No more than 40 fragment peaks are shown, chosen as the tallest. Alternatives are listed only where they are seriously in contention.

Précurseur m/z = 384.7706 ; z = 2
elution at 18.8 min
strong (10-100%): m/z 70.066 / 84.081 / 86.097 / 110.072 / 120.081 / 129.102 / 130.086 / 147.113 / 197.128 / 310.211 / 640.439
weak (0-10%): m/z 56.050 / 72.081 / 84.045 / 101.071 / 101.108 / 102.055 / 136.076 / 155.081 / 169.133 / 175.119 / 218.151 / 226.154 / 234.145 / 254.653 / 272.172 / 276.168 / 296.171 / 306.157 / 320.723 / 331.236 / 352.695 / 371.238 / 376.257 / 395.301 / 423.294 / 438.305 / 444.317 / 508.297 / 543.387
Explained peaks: 147.113: y1, 218.151: y2, 331.236: y3, 444.317: y4, 543.387: y5, 640.439: y6, 320.723: y6 2+, 226.154: b2, 438.305: b4, 129.102: y1-H2O, 130.086: y1-NH3, 101.108: a1, 376.257: prec-NH3 2+, 310.211: int. PVL, 423.294: int. PVLI, 70.066: imm(P), 72.081: imm(V), 84.081: imm(K-NH3), 86.097: imm(L/I)
Proposed sequence: KPVLIAK
Assignment confidence: 99%
PTMs: none; Elemental formula: C37H69N9O8; Theoretical neutral mass: 767.5269 Da; Precursor error: -0.3 ppm; Matched intensity: 71%; Cleavages seen: 6 of 6; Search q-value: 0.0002; Observed mass: 767.527 Da; Order not fixed by the main ion series: none

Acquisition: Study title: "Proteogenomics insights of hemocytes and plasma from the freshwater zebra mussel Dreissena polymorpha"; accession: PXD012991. The sample was taken from Dreissena polymorpha. Protease for the digest: trypsin. Source instrument: Q Exactive.